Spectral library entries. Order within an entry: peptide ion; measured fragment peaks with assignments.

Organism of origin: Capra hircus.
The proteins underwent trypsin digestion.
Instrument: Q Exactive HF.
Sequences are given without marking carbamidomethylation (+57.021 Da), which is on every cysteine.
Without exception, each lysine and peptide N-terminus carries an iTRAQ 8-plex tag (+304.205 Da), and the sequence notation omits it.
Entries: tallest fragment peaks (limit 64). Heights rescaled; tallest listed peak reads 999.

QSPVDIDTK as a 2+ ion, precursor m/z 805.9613
110.072 59
139.087 126
141.091 114
141.104 56
143.104 156
145.101 356
147.109 245
149.116 102
157.098 79
159.103 76
163.112 152
165.118 53
169.133 106 internal PV-CO
188.111 82
190.152 38
197.129 48 internal PV
201.181 711
203.184 330
205.191 222
219.192 420
221.194 177
223.201 132
233.132 41
302.115 110
304.226 60
305.208 237
312.156 248 internal PVD
322.234 51
334.181 50
399.187 96 internal SPVD
405.273 178 a1
431.196 52
433.192 52
433.267 999 b1
449.205 83
451.316 277 y1
490.291 42
492.217 44
492.300 163 a2
502.290 164 b2-H2O
512.274 38
520.300 431 b2
540.265 50 internal PVDID
552.362 444 y2
627.300 37
667.391 190 y3
688.423 88 a4
716.422 87 b4
780.472 197 y4
787.422 58
813.446 44 b5-H2O
814.419 52 b5-NH3
831.445 421 b5
874.453 58
895.503 109 y5
944.532 63 b6
1059.571 179 b7
1091.620 198 y7
1160.622 63
1178.656 122 y8
1288.710 83
1289.693 62
1306.720 193
1450.800 45
Reliability: 0.99

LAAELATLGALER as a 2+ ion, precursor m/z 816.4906
112.087 104 R-NH3 immonium
141.093 160
144.168 75
145.100 115
147.109 225
151.878 93
157.799 83
159.104 133
171.069 88
175.119 498 y1
201.183 255
203.183 200
219.194 84
227.412 177
280.159 83
287.133 79 y2-NH3
304.227 119
305.208 250
343.200 112
385.213 98
390.299 102 a1
418.295 474 b1
454.234 88
489.332 277 b2
658.391 99 y6
689.413 148 b4
830.474 184 y8
943.553 227 y9
1000.082 121
1072.600 192 y10
1143.631 370 y11
1214.669 719 y12
1215.703 97
1327.763 999
1413.763 152
1489.877 129
1491.885 100
Reliability: 0.90

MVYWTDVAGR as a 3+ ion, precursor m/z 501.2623
110.071 181
130.065 716
132.081 166
136.076 898 Y immonium
141.092 88
145.100 154
147.109 166
153.108 274
158.092 149 y1-NH3
159.091 999 W immonium
159.106 85
165.119 73
170.060 83
171.201 145
175.120 270 y1
185.164 180
201.183 152
212.140 266
217.085 96
219.192 139
227.430 135
227.643 221
255.145 107
266.151 128
269.159 111
276.169 290
297.740 88
303.178 181 y3
305.209 217
402.247 423 y4
408.255 192 a1
435.260 83
436.249 921 b1
451.314 231
452.279 331
454.279 658
455.292 124
477.284 83
507.327 137 a2
517.273 160 y5
535.317 423 b2
551.331 924
567.304 842
618.327 360 y6
666.077 83
680.386 117
698.381 139 b3
737.394 93
781.433 123
789.452 176
804.402 170 y7
838.460 354
Reliability: 0.99